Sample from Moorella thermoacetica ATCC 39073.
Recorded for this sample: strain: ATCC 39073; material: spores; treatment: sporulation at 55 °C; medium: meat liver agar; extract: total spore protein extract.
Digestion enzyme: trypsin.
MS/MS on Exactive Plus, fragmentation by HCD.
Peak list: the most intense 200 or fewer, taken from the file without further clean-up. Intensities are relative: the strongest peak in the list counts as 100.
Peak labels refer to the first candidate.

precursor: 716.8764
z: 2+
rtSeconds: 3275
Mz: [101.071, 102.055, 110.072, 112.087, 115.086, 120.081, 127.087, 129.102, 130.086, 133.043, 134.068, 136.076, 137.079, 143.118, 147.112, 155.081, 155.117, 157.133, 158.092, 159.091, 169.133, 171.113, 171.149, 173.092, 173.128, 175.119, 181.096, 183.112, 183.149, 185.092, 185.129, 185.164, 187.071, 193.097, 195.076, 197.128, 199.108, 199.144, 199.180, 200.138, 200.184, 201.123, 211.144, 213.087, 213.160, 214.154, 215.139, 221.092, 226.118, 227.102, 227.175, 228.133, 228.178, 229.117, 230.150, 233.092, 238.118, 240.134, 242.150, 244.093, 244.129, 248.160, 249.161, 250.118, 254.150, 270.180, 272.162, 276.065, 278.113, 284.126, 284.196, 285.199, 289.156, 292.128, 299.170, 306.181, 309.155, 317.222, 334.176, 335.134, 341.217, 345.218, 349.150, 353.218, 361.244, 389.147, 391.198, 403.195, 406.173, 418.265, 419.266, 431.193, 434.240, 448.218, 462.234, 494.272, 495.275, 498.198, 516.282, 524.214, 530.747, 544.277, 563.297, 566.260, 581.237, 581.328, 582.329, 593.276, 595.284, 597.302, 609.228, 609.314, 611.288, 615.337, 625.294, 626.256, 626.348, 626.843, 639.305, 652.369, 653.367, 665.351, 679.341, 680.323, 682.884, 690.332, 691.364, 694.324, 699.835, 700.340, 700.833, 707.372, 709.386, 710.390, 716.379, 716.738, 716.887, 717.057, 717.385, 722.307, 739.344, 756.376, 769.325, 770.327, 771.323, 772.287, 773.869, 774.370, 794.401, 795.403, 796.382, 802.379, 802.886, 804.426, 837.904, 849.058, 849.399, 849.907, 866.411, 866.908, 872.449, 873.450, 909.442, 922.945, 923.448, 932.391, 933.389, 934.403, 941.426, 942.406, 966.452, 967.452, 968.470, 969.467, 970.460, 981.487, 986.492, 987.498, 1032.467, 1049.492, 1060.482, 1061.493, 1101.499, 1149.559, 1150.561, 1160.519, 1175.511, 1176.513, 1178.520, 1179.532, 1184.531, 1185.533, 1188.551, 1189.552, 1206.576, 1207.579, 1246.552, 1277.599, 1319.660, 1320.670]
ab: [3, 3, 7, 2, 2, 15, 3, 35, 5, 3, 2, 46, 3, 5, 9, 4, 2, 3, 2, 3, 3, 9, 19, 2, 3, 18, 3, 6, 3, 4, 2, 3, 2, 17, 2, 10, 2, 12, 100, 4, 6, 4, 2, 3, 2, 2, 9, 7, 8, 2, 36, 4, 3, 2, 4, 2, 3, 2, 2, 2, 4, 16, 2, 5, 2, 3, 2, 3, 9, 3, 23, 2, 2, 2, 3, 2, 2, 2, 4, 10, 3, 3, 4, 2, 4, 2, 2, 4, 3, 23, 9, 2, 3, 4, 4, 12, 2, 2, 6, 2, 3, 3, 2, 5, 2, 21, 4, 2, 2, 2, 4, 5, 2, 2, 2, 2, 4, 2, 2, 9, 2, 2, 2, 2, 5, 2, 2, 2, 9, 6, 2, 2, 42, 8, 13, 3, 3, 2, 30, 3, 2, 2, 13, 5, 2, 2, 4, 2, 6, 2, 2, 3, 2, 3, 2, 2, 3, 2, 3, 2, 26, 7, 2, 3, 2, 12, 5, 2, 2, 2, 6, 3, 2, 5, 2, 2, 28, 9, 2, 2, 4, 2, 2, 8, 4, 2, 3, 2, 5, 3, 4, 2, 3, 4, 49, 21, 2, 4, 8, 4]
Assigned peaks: 147.112: y1 +K | 248.160: y2 +T | 361.244: y3 +L | 418.265: y4 +G | 581.328: y5 +Y | 652.369: y6 +A | 709.386: y7 +G | 872.449: y8 +Y | 986.492: y9 +N | 1149.559: y10 +Y | 1206.576: y11 +G | 1319.660: y12 +L | 227.175: b2 +IL | 284.196: b3 +G | 129.102: y1-H2O | 130.086: y1-NH3 | 230.150: y2-H2O | 969.467: y9-NH3 | 1189.552: y11-NH3 | 595.284: y11-NH3²⁺ | 544.277: b5-NH3 | 199.180: a2 | 143.118: internal-LG-CO | 171.113: internal-LG | 193.097: internal-GY-CO | 197.128: internal-LT-H2O | 215.139: internal-LT | 221.092: internal-GY | 250.118: internal-YN-CO | 254.150: internal-GLT-H2O | 272.162: internal-GLT | 278.113: internal-YN | 292.128: internal-YGA | 334.176: internal-LGY | 335.134: internal-GYN | 349.150: internal-GAYG | 406.173: internal-NYGA | 448.218: internal-LGYN | 498.198: internal-GYNY | 136.076: Y immonium | 137.079: Y immonium iso1 | 200.184: a2 iso1 | 228.178: b2 iso1 | 249.161: y2 iso1 | 285.199: b3 iso1 | 419.266: y4 iso1 | 582.329: y5 iso1 | 653.367: y6 iso1 | 710.390: y7 iso1 | 873.450: y8 iso1 | 987.498: y9 iso1 | 1150.561: y10 iso1 | 1207.579: y11 iso1 | 1320.670: y12 iso1
Leading candidate: ILGYNYGAYGLTK, 99%
Modifications: none
Chemical formula: C68H101N15O19
Share of listed intensity explained: 56%
Bonds covered: 12 of 12
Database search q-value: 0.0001
Neutral mass: 1431.738 Da
Residues whose order the peaks leave open: none